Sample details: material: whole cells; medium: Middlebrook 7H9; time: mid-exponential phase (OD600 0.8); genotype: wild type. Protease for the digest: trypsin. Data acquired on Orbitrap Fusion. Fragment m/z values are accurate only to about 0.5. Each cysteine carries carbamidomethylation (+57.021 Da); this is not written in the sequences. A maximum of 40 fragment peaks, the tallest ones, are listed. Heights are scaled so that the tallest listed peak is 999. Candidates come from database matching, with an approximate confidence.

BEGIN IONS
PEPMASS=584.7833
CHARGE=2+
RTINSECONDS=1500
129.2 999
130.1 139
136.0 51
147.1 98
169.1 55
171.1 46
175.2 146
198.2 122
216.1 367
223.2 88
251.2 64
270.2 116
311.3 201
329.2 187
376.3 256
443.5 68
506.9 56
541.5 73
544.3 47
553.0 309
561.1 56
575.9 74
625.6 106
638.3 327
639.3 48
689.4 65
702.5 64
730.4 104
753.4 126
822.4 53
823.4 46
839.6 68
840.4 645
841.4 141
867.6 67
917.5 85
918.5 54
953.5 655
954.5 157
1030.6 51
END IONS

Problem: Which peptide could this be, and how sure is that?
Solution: SKLSDFDSNR
Assignment confidence: 99%

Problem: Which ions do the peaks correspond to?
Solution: y1 (175.2), y3 (376.3), y5 (638.3), y6 (753.4), y7 (840.4), y8 (953.5), y9(2+) (541.5), b2 (216.1), b3 (329.2), y7-H2O (822.4), b2-H2O (198.2), b3-H2O (311.3), precursor-H2O(2+) (575.9), y5 iso1 (639.3), y7 iso1 (841.4), y8 iso1 (954.5)